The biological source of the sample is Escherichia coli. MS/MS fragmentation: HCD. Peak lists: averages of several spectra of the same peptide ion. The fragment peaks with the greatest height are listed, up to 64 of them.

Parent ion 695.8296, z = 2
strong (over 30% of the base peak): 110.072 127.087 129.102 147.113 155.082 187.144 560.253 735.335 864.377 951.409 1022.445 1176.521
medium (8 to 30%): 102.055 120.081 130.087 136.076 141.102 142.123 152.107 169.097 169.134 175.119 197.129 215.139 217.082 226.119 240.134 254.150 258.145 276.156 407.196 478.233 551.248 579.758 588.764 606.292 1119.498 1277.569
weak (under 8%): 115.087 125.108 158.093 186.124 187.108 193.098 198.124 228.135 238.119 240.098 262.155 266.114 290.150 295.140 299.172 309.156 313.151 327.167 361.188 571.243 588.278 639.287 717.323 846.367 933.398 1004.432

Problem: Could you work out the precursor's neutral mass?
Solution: Neutral mass = 2 × (m/z − 1.00728) = 1389.645 Da.

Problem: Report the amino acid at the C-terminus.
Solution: K (lysine).

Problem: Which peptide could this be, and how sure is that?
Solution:
#1 LTGPASEEQAMEK 0.99

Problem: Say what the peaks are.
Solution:
102.06	immonium E
127.09	int(GP-CO)
129.10	y1-H2O
130.09	y1-NH3
141.10	int(PA-CO)
147.11	y1
155.08	int(GP)
169.10	int(PA)
187.14	a2
197.13	b2-H2O
215.14	b2
217.08	int(SE)
226.12	int(GPA)
254.15	b3-H2O
258.15	y2-H2O
276.16	y2
313.15	int(GPAS)
327.17	int(TGPA)
407.20	y3
478.23	y4
551.25	y10-H2O++
560.25	y10++
579.76	y11-H2O++
588.28	y5-H2O
588.76	y11++
606.29	y5
639.29	y12++
717.32	y6-H2O
735.34	y6
846.37	y7-H2O
864.38	y7
933.40	y8-H2O
951.41	y8
1004.43	y9-H2O
1022.45	y9
1119.50	y10
1176.52	y11
1277.57	y12

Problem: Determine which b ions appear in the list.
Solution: b2.

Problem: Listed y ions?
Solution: y1, y2, y3, y4, y5, y6, y7, y8, y9, y10, y11 and y12.

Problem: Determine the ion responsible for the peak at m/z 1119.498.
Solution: The peak at m/z 1119.498 is the ion y10, which here means the last 10 residues (PASEEQAMEK), charge 1+.